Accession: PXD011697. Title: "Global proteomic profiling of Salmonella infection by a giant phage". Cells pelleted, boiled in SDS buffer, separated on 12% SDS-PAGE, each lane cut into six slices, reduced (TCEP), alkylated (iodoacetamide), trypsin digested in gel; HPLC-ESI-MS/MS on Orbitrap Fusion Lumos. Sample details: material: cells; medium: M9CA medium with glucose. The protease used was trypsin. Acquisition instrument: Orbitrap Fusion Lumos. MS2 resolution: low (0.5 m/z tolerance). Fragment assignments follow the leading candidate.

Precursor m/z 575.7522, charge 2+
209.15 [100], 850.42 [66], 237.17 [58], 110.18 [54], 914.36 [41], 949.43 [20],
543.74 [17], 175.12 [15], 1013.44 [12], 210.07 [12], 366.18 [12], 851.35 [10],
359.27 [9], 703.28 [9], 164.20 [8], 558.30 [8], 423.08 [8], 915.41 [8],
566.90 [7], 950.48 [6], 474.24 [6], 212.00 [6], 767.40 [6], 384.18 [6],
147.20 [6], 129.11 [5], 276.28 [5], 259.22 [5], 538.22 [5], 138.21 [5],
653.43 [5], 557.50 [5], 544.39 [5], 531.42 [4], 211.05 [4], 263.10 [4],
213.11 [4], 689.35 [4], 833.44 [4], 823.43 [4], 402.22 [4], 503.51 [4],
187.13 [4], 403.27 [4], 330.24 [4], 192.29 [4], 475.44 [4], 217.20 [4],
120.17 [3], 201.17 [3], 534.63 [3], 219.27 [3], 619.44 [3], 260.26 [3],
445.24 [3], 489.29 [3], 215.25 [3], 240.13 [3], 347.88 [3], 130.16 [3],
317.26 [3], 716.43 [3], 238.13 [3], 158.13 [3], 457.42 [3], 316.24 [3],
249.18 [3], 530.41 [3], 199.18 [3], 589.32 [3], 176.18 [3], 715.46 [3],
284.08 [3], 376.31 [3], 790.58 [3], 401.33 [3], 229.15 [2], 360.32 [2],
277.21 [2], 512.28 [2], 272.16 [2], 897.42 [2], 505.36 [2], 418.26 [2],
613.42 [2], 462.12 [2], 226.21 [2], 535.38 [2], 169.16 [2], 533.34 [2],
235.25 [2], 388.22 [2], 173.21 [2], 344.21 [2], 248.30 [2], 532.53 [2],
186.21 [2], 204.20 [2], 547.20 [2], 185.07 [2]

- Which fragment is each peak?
  y_1+: 175.12
y_4+: 538.22
y_6+: 767.40
y_7+: 914.36
y_8+: 1013.44
b_2+: 237.17
b_3+: 384.18
y_1-NH3+: 158.13
b_3-H2O+: 366.18
a_2+: 209.15
F immonium: 120.17
y_7+ isotope: 915.41

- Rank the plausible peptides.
  HVFNDDM(ox)TR
Estimated confidence: 99%
Next best: nothing close

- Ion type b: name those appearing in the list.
  b2 and b3.